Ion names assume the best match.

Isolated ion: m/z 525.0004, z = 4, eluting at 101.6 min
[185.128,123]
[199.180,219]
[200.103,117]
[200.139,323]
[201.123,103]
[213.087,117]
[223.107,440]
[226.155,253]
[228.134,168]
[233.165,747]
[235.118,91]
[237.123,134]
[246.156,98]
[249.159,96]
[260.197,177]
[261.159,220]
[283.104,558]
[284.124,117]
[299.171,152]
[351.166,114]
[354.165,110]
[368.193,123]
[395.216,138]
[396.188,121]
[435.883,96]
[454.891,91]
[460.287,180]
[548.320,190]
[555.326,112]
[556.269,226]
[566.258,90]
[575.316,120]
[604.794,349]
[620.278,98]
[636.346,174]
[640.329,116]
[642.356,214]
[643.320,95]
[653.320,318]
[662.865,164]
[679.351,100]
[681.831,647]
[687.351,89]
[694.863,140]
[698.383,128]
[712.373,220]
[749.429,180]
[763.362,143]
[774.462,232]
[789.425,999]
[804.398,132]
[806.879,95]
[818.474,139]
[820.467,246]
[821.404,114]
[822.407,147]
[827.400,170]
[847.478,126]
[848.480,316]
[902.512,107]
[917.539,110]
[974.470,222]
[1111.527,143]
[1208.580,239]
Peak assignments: y2 +AR at 246.156; y4 +TL at 460.287; y5 +D at 575.316; y6 +H at 712.373; y7 +D at 827.400; y8 +F at 974.470; y9 +H at 1111.527; y9++ at 556.269; y10 +P at 1208.580; y10++ at 604.794; y11++ +P at 653.320; y11+++ at 435.883; y12++ +G at 681.831; y12+++ at 454.891; y13++ +Y at 763.362; y14++ +S at 806.879; b3-H2O at 283.104; b4-H2O at 396.188; internal NLA at 299.171
Candidate: EGNLASYGPPHFDHDTLAR
Match confidence: very strong
Calculated mass: 2095.9712 Da
Precursor mass error: +0.6 ppm
Bond coverage: 12 of 18
Taxon: Chlorobaculum tepidum

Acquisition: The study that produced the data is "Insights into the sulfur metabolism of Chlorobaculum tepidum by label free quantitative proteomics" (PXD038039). organism=Chlorobaculum tepidum TLS. Recorded for this sample: material: whole cell lysate; time: 20 hours post incubation. The proteins underwent trypsin digestion. Frag. method: HCD.